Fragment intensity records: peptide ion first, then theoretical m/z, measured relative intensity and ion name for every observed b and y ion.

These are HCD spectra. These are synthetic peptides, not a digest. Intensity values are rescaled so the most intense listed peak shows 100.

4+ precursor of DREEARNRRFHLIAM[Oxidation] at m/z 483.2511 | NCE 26
166.053(33) <y1>
467.595(100) <y11^3+>
530.221(33) <b4>
565.305(33) <b13^3+>
588.984(83) <b14^3+>

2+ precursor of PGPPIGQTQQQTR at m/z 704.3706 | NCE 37
155.081(37) <b2>
175.119(8) <y1>
252.134(15) <b3>
276.167(5) <y2>
349.187(9) <b4>
404.225(5) <y3>
462.271(4) <b5>
519.293(2) <b6>
530.281(2) <y9^2+>
532.284(6) <y4>
578.807(26) <y10^2+>
627.333(100) <y11^2+>
647.351(2) <b7>
655.844(2) <y12^2+>
660.342(9) <y5>
761.390(18) <y6>
889.449(13) <y7>
946.470(70) <y8>
1059.554(25) <y9>
1156.607(74) <y10>
1253.660(4) <y11>
1310.681(6) <y12>

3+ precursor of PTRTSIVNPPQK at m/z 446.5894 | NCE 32
147.113(6) <y1>
235.142(12) <y4^2+>
272.148(14) <b5^2+>
275.171(4) <y2>
328.690(12) <b6^2+>
355.209(4) <b3>
372.224(35) <y3>
378.224(6) <b7^2+>
435.246(11) <b8^2+>
469.277(100) <y4>
543.289(42) <b5>
570.330(2) <y10^2+>
583.320(28) <y5>
620.854(13) <y11^2+>
656.373(100) <b6>
682.388(10) <y6>
755.441(26) <b7>
869.484(17) <b8>

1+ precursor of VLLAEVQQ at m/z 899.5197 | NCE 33
147.076(26) <y1>
213.160(87) <b2>
275.135(59) <y2>
326.244(83) <b3>
374.203(26) <y3>
397.281(48) <b4>
526.324(100) <b5>
625.392(30) <b6>

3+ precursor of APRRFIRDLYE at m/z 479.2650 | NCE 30
148.060(100) <y1>
169.097(2) <b2>
241.153(37) <b4^2+>
311.124(40) <y2>
325.198(5) <b3>
371.230(5) <b6^2+>
424.208(18) <y3>
449.280(10) <b7^2+>
506.794(78) <b8^2+>
556.298(12) <y8^2+>
563.336(7) <b9^2+>
644.867(18) <b10^2+>
808.420(7) <y6>
955.488(10) <y7>

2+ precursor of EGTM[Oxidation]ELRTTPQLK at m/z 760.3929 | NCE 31
147.113(73) <y1>
260.197(87) <y2>
288.119(13) <b3>
485.308(100) <y4>
586.356(7) <y5>
630.798(33) <b11^2+>
667.361(13) <y11^2+>
687.404(13) <y6>
695.872(33) <y12^2+>
833.382(7) <b7>
843.505(13) <y7>
934.430(7) <b8>
956.589(20) <y8>
1035.478(87) <b9>
1085.631(20) <y9>
1260.589(53) <b11>
1373.673(27) <b12>

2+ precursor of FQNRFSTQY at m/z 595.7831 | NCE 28
182.081(30) <y1>
276.134(37) <b2>
310.140(16) <y2>
347.177(1) <b5^2+>
390.177(2) <b3>
390.693(4) <b6^2+>
401.198(1) <y6^2+>
411.187(5) <y3>
441.217(12) <b7^2+>
498.219(2) <y4>
505.246(19) <b8^2+>
522.249(4) <y8^2+>
546.278(34) <b4>
645.288(6) <y5>
693.347(26) <b5>
780.379(26) <b6>
801.389(10) <y6>
881.426(49) <b7>
915.432(100) <y7>
1009.485(26) <b8>
1043.490(13) <y8>

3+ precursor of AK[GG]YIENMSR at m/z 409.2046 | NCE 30
175.119(28) <y1>
197.099(2) <y3^2+>
254.121(2) <y4^2+>
262.151(58) <y2>
314.182(25) <b2>
375.184(4) <y6^2+>
393.191(53) <y3>
477.246(76) <b3>
507.234(100) <y4>
590.330(20) <b4>
636.277(73) <y5>
719.372(6) <b5>
749.361(8) <y6>
833.415(3) <b6>
912.424(6) <y7>